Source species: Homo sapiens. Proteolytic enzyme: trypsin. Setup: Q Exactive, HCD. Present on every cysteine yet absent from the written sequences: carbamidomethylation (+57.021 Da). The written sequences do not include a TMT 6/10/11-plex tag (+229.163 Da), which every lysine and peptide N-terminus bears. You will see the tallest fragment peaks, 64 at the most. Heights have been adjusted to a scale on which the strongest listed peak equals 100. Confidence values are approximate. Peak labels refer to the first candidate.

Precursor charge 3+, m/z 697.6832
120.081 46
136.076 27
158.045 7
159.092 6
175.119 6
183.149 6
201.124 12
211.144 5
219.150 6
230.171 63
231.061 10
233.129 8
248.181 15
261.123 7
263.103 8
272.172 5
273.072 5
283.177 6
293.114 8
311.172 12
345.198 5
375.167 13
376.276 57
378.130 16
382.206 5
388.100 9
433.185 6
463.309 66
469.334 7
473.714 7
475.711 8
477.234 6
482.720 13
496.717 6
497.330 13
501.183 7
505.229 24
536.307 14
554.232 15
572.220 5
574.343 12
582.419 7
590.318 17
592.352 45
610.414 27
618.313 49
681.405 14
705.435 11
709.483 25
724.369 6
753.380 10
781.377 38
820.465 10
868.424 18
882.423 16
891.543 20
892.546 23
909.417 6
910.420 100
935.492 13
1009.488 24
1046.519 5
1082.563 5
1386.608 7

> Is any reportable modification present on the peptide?
No, nothing to report.

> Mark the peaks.
376.276 y1; 463.309 y2; 592.352 y3; 705.435 y4; 820.465 y5; 935.492 y6; 1082.563 y7; 345.198 b1; 505.229 b2; 618.313 b3; 781.377 b4; 910.420 b5; 1009.488 b6; 1386.608 b9; 574.343 y3-H2O; 477.234 a2; 590.318 a3; 753.380 a4; 882.423 a5; 231.061 internal DD; 263.103 internal FD; 293.114 internal YE; 378.130 internal FDD; 120.081 F immonium; 136.076 Y immonium; 230.171 cleaved tag

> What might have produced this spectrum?
DCLYEVFDDLESK (0.99)

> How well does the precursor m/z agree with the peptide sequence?
By calculation the m/z is 697.6834, which means an error of -0.3 ppm.